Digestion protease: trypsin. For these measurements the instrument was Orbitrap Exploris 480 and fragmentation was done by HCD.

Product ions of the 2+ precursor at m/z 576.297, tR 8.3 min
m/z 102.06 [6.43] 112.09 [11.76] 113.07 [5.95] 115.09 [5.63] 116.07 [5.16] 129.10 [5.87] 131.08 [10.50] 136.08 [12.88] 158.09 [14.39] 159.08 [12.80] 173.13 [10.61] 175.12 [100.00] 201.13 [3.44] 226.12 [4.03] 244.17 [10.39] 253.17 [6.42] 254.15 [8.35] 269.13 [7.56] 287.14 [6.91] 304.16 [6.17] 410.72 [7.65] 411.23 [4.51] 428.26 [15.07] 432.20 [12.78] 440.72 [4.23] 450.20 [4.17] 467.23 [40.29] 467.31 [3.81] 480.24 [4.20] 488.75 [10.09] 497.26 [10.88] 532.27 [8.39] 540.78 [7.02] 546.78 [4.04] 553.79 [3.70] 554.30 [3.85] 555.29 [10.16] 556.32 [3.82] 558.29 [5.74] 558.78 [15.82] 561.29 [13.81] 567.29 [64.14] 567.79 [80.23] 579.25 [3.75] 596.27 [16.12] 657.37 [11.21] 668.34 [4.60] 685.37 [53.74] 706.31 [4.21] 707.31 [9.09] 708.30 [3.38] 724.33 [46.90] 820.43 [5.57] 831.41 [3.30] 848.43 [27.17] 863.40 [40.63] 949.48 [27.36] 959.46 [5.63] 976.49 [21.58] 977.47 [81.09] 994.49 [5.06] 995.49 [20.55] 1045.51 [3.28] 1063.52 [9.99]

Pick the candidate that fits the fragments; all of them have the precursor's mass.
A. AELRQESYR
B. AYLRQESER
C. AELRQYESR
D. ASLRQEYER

Answer: D, ASLRQEYER.

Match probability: 99%
Assignments: imm E at 102.06; imm R-17 at 112.09; a2 at 131.08; imm Y at 136.08; y1-17 at 158.09; b2 at 159.08; int(SL-28) at 173.13; y1 at 175.12; int(SL) at 201.13; a3 at 244.17; b3-18 at 254.15; y2-17 at 287.14; y2 at 304.16; b4-17 at 411.23; b4 at 428.26; y6-17^2+ at 432.20; y6^2+ at 440.72; y3-17 at 450.20; y3 at 467.23; b8-18^2+ at 480.24; y7-17^2+ at 488.75; y7^2+ at 497.26; y8-17^2+ at 532.27; y8^2+ at 540.78; b5 at 556.32; parent-18^2+ at 567.29; parent-17^2+ at 567.79; y4 at 596.27; a6 at 657.37; b6-17 at 668.34; b6 at 685.37; y5-18 at 706.31; y5 at 724.33; b7 at 848.43; y6-17 at 863.40; a8 at 949.48; b8-18 at 959.46; y7-17 at 976.49; b8 at 977.47; y8-17 at 1063.52